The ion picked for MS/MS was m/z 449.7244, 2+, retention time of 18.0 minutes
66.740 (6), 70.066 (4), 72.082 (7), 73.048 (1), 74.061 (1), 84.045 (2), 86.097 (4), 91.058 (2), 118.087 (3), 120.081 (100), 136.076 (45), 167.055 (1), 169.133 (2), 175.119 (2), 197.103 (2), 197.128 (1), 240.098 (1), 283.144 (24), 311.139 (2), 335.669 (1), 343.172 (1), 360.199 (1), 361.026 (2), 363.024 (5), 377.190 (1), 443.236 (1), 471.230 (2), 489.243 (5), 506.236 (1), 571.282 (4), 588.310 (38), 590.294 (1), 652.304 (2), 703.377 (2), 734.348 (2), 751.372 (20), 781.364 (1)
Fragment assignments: 118.09 is y1, 588.31 is y5, 751.37 is y6, 311.14 is b2, 781.36 is b6, 571.28 is y5-NH3, 734.35 is y6-NH3, 283.14 is a2, 343.17 is int GRE, 377.19 is int YGR, 471.23 is int GREQ, 506.24 is int YGRE, 72.08 is Imm-V, 84.05 is Imm-E-H2O, 120.08 is Imm-F, 136.08 is Imm-Y
Proposed sequence: FYGREQV (confidence 75%)
Precursor neutral mass: 897.434 Da

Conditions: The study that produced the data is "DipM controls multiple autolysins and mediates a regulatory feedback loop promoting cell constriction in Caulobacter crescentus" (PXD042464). The sample material stems from Caulobacter vibrioides. Recorded for this sample: strain: NA1000 derivative; material: cells; extract: anti-FLAG co-immunoprecipitation after formaldehyde crosslinking. Protein digestion was performed with trypsin. The instrument in this experiment was Q Exactive Plus; ions were fragmented by HCD.